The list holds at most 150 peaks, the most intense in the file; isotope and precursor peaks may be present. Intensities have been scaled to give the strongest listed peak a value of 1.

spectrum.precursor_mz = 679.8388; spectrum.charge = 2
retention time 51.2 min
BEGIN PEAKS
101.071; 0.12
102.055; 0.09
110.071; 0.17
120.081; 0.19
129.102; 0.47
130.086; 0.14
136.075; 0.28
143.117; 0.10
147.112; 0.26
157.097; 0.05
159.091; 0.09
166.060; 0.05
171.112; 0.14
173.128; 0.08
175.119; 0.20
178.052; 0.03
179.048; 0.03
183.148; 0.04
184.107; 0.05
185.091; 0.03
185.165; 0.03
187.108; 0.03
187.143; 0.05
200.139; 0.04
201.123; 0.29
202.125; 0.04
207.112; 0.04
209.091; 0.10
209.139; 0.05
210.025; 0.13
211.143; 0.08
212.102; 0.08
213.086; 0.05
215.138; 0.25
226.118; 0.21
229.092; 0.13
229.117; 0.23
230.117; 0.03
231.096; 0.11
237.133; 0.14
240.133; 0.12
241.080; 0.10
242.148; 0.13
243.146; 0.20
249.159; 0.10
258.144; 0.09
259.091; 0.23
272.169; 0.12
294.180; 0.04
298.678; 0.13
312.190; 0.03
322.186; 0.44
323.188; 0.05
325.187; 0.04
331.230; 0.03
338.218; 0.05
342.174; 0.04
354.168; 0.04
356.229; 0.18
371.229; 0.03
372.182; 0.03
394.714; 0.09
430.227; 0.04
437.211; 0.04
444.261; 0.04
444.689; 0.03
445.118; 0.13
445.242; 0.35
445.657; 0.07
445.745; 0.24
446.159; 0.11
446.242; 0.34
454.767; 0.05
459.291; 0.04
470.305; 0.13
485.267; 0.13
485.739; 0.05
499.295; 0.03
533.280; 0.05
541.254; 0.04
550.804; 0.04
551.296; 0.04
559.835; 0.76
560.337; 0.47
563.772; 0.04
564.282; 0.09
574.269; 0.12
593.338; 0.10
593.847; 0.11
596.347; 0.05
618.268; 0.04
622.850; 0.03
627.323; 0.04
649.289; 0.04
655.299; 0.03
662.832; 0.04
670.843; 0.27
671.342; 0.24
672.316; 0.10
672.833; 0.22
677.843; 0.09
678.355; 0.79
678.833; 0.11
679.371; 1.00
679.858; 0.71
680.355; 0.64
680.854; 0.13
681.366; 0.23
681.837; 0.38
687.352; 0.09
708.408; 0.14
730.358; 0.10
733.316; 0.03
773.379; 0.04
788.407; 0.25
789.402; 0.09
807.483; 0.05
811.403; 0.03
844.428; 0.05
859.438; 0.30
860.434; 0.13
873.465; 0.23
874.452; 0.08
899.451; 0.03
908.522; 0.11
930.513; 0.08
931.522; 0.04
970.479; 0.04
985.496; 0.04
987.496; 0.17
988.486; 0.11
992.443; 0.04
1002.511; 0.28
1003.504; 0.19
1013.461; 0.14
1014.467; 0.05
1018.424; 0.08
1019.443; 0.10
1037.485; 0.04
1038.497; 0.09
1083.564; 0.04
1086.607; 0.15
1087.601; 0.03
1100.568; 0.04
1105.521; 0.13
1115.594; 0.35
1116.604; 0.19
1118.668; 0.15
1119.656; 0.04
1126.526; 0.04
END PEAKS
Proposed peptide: EELQATLHDFR, probability 0.99
Mods: none; Elemental formula: C59H91N17O20; Calculated mass: 1357.6626 Da; Bonds covered: 9 of 10; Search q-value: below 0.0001
Peak annotations: 322.186 y2, 859.438 y7, 670.843 parent-H2O^2, 788.407 y6, 671.342 parent-H2O^2 isotope, 259.091 b2, 175.119 y1, 120.081 Imm-F, 110.071 Imm-H, 987.496 y8, 860.434 y7 isotope, 101.071 Imm-Q, 574.269 y4, 231.096 a2, 672.316 b6, 241.080 b2-H2O, 102.055 a1, 687.352 y5, 485.739 y8-NH3^2, 323.188 y2 isotope, 1100.568 y9, 550.804 y9^2, 1083.564 y9-NH3, 354.168 b3-H2O, 970.479 y8-NH3, 430.227 y7^2, 1037.485 b9, 437.211 y3, 655.299 b6-NH3, 372.182 b3

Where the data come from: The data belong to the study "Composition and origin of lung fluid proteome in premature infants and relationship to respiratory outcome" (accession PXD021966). The biological material was derived from Homo sapiens. The sample: material: tracheal aspirate; clinical group: intubated premature infant with lung injury. The digest was prepared with trypsin. Instrument = Q Exactive; fragmentation = HCD.